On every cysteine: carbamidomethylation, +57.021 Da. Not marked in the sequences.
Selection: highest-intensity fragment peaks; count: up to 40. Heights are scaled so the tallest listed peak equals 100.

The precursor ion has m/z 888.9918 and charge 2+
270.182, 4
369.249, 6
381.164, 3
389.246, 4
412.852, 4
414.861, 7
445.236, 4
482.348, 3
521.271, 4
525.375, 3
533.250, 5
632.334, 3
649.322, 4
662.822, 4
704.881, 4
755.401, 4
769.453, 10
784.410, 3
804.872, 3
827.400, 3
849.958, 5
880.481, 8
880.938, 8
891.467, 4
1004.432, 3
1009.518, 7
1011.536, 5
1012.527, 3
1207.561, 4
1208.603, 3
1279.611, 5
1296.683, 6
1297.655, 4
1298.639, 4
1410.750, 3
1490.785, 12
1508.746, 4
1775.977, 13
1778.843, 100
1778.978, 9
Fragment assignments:
* 389.246 = y3
* 632.334 = y5
* 1009.518 = y7
* 704.881 = y11²⁺
* 270.182 = b3
* 369.249 = b4
* 1207.561 = y9-NH3
* 1490.785 = y12-NH3
* 880.481 = precursor-NH3²⁺
Match: GIVVLAQSYK[hydroxyisobutyryl]ENEIK
Confidence in the match: speculative

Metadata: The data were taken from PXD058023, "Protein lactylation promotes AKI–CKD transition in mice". Organism of origin: Mus musculus. Sample conditions: material: kidney. Peptides were produced with trypsin as the protease. These spectra were measured on timsTOF Pro. The software merged each recognised isotope cluster into one peak at charge 1.